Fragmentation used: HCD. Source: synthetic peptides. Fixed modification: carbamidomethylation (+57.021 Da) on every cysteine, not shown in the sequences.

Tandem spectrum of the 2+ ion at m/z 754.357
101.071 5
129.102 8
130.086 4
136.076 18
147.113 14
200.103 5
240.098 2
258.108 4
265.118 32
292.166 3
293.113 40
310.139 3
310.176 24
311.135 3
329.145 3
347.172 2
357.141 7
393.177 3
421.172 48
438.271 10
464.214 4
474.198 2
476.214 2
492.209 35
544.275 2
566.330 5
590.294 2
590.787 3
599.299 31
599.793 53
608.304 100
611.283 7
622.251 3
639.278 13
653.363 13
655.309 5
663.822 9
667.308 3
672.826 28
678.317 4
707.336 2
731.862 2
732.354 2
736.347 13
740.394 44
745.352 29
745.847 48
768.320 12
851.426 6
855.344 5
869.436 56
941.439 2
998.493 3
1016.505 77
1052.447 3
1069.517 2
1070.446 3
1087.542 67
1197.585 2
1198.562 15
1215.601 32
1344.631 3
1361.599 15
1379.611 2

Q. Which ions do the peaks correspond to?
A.
- y1 +K, 147.113
- y2 +Y, 310.176
- y3 +K, 438.271
- y4 +Q, 566.330
- y5 +S, 653.363
- y6 +S, 740.394
- y7 +E, 869.436
- y8 +F, 1016.505
- y9 +A, 1087.542
- y9++, 544.275
- y10 +Q, 1215.601
- y10++, 608.304
- y11++ +E, 672.826
- b2 +YE, 293.113
- b3 +Q, 421.172
- b4 +A, 492.209
- b5 +F, 639.278
- b6 +E, 768.320
- b7 +S, 855.344
- b9 +SQ, 1070.446
- b11 +KY, 1361.599
- y1-H2O, 129.102
- y1-NH3, 130.086
- y2-H2O, 292.166
- y7-H2O, 851.426
- y8-H2O, 998.493
- y10-H2O, 1197.585
- y10-H2O++, 599.299
- y10-NH3++, 599.793
- y11-H2O++, 663.822
- b4-H2O, 474.198
- b5-NH3, 622.251
- a2, 265.118
- a3, 393.177
- a4, 464.214
- a5, 611.283
- p-H2O++, 745.352
- p-NH3++, 745.847
- int QA, 200.103
- int EQ-H2O, 240.098
- int EQ, 258.108
- int EQA-H2O, 311.135
- int EQA, 329.145
- int QAF, 347.172
- int EQAF, 476.214
- imm. Q, 101.071
- imm. Y, 136.076

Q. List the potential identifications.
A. YEQAFESSQKYK [99%]

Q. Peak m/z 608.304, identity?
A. Ion y10++ is the peak at m/z 608.304: the last 10 residues (QAFESSQKYK), charge 2+.

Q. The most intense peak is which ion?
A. The identity of the m/z 608.304 peak is y10++: the last 10 residues (QAFESSQKYK), charge 2+.

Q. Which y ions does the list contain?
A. y1, y2, y3, y4, y5, y6, y7, y8, y9, y10 and y11.